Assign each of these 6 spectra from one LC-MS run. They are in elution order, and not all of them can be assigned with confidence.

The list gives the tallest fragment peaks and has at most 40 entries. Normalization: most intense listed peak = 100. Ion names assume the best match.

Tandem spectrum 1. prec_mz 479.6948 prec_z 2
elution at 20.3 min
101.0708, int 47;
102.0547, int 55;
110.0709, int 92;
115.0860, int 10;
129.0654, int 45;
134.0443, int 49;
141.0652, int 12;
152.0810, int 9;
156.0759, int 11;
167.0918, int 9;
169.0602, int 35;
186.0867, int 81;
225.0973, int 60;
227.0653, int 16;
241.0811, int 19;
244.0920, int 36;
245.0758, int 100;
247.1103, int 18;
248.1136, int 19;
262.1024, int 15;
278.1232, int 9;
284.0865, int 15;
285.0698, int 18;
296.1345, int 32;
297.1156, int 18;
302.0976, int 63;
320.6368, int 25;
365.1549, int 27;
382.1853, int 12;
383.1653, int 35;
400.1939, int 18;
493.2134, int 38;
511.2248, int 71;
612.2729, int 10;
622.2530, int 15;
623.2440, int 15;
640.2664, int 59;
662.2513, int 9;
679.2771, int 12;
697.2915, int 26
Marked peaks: y1 (134.0443); y2 (262.1024); b2 (225.0973); b3 (296.1345); b4 (383.1653); b5 (511.2248); b6 (640.2664); b6++ (320.6368); b7 (697.2915); y2-H2O (244.0920); y2-NH3 (245.0758); y3-NH3 (302.0976); b3-H2O (278.1232); b4-H2O (365.1549); b5-H2O (493.2134); b5-H2O++ (247.1103); b6-H2O (622.2530); b6-NH3 (623.2440); b7-H2O (679.2771); a6 (612.2729); internal GQ (186.0867); imm(Q) (101.0708); imm(E) (102.0547); imm(H) (110.0709)
Suggested sequence: HSASQEGQD - secure, 99%
Mods: none | Calculated mass: 957.3788 Da | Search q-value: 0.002

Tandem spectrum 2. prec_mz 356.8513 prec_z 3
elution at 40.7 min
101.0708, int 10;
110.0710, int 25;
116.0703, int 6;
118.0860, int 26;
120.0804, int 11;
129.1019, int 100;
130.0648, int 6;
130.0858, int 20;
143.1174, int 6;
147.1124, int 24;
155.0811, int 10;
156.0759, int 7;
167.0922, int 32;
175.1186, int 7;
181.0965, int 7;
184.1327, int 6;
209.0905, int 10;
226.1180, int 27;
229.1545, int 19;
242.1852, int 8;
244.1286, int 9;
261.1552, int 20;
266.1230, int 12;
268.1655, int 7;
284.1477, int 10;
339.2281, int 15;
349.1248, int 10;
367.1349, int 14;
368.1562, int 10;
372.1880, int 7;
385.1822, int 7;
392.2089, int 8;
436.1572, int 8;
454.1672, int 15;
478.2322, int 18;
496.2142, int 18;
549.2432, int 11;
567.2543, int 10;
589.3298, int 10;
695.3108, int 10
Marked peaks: y1 (147.1124); y2 (261.1552); y5 (589.3298); y6++ (392.2089); y8++ (478.2322); b5 (567.2543); y1-H2O (129.1019); y1-NH3 (130.0858); y2-NH3 (244.1286); y3-NH3 (372.1880); b5-H2O (549.2432); a2 (143.1174); internal GDH[Carbamidomethyl] (367.1349); internal GDH[Carbamidomethyl]S (454.1672); imm(Q) (101.0708); imm(H) (110.0710)
Suggested sequence: LGDH[Carbamidomethyl]SLQNK - favoured, 70%

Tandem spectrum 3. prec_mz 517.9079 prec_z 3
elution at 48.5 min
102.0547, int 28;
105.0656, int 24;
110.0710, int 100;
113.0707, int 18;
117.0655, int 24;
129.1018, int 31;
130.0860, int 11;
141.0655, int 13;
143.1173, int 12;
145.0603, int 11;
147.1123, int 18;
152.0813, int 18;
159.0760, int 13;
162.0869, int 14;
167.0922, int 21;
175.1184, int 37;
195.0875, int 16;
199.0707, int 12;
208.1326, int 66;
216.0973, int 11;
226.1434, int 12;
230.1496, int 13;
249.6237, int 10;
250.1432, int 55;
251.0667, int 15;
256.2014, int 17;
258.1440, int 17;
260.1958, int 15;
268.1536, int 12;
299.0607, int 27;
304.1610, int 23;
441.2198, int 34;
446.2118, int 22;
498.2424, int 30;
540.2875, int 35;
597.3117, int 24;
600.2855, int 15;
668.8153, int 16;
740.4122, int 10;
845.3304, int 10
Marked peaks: y1 (175.1184); y2 (304.1610); y3 (498.2424); y3++ (249.6237); y4 (597.3117); y10++ (600.2855); y11++ (668.8153); y11+++ (446.2118); b2 (216.0973); b2-NH3 (199.0707); imm(E) (102.0547); imm(H) (110.0710)
Suggested sequence: SQHGESESIVH[Carbamidomethyl]ER - outside chance, 30% or SQHGESE[Carbamidomethyl]SIVHER - outside chance, 20% or SQHGE[Carbamidomethyl]SESIVHER - outside chance, 20% or SQH[Carbamidomethyl]GESESIVHER - outside chance, 5%
Localization is not certain.

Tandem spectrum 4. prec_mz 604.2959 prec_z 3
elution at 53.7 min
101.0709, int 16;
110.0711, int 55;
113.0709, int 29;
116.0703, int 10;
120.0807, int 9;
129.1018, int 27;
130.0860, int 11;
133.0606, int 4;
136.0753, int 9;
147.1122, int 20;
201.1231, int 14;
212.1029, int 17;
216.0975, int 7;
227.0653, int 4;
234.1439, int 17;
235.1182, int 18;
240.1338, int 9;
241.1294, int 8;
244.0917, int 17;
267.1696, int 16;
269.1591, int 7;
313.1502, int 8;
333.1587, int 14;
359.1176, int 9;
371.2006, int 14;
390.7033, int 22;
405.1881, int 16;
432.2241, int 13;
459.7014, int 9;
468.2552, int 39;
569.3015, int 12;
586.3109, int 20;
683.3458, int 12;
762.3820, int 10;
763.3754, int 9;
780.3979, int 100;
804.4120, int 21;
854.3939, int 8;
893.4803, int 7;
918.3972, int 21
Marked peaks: y1 (147.1122); y2 (234.1439); y3 (371.2006); y4 (468.2552); y5 (569.3015); y6 (683.3458); y7 (780.3979); y7++ (390.7033); y8 (893.4803); b2 (333.1587); b3 (432.2241); b7 (918.3972); b7++ (459.7014); y1-H2O (129.1018); y1-NH3 (130.0860); y7-H2O (762.3820); y7-NH3 (763.3754); b2-CH4SO (269.1591); b7-CH4SO (854.3939); internal PN (212.1029); internal NT (216.0975); internal PH (235.1182); internal QD (244.0917); internal PNT (313.1502); internal DQD (359.1176); imm(Q) (101.0709); imm(H) (110.0711)
Suggested sequence: [Carbamidomethyl]-M[Oxidation]KVQDQDLPNTPHSK - favoured, 75%

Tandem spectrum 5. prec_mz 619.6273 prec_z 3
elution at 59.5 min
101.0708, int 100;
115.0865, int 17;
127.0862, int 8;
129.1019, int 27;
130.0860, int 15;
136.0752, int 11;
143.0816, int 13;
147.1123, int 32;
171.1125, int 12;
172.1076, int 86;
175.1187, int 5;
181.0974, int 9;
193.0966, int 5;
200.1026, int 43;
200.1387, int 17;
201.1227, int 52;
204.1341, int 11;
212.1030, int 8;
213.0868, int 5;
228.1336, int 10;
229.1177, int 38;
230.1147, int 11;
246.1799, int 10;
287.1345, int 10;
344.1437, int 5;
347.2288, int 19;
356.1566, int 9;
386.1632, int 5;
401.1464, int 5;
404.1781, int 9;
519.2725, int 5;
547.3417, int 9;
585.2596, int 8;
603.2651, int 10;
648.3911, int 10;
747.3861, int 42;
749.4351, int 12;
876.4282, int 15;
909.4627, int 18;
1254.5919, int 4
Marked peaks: y1 (147.1123); y2 (246.1799); y3 (347.2288); y5 (547.3417); y6 (648.3911); y7 (749.4351); y8 (909.4627); y11 (1254.5919); b2 (200.1026); b3 (287.1345); b6 (603.2651); y1-H2O (129.1019); y1-NH3 (130.0860); b4-H2O (356.1566); b6-H2O (585.2596); a1 (101.0708); a2 (172.1076); internal TV (201.1227); internal QT-H2O (212.1030); internal QT (230.1147); internal SSQT (404.1781)
Suggested sequence: [Carbamidomethyl]-AASSQTPTM[Oxidation]C[Carbamidomethyl]TTTVTVK - favoured, 65%

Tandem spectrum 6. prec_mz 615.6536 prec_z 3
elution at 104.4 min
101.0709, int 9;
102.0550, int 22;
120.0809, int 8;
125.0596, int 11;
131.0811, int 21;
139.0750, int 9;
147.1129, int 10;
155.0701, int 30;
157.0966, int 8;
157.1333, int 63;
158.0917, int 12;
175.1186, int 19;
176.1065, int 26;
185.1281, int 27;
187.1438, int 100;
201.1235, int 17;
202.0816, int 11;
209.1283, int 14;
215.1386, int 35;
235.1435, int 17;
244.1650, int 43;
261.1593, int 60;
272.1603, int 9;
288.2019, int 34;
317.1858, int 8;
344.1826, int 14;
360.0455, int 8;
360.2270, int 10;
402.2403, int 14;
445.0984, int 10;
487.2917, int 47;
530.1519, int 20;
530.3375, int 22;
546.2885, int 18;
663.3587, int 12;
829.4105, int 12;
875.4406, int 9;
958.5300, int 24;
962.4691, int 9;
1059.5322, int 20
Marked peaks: y1 (147.1129); y3 (360.2270); y4 (546.2885); y7 (875.4406); y8 (962.4691); y9 (1059.5322); b2 (215.1386); a2 (187.1438); internal TLE (344.1826); imm(E) (102.0550)
Suggested sequence: TITLEVEPSDTIE[Carbamidomethyl]NVK - uncertain, 40%

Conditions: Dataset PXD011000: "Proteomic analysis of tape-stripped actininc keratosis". Biological source: Homo sapiens. The study evaluates tape stripping of the stratum corneum as a non-invasive way to profile the skin proteome in actinic keratosis. Tape strips from lesional and normal skin of five patients were analysed by label-free LC-MS/MS, each in two technical replicate injections. The protease used was trypsin. Fragmentation by HCD; spectra measured on Q Exactive.